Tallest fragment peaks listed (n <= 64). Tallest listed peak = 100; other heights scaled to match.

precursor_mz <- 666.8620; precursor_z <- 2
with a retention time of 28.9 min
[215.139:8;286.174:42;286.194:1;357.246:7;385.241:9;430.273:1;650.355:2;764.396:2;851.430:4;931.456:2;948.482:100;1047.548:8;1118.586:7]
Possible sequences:
- TIAVPSNGYAAIR | 99%
Modified residues: none; Formula: C59H97N17O18; Intensity explained: 99%; Backbone bonds with an ion: 7 of 12; Protein: Laccase BP76 (A0A0S3AND7); Residues: 589-601; Precursor neutral mass: 1331.709 Da; Cleavage: one end was not made by the enzyme; Residues whose order the peaks leave open: T1-I2, G8-Y9, A10-R13
Annotated peaks: 430.27 y4, 650.36 y6, 764.40 y7, 851.43 y8, 948.48 y9, 1047.55 y10, 1118.59 y11, 215.14 b2, 286.17 b3, 385.24 b4, 931.46 y9-NH3, 357.25 a4

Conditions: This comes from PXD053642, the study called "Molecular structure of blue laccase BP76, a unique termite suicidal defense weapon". Species: Neocapritermes taracua. Conditions of this sample: material: purified blue laccase BP76 protein; extract: LysC and trypsin digest. Enzymatic digestion was performed using trypsin. Acquisition instrument: timsTOF SCP.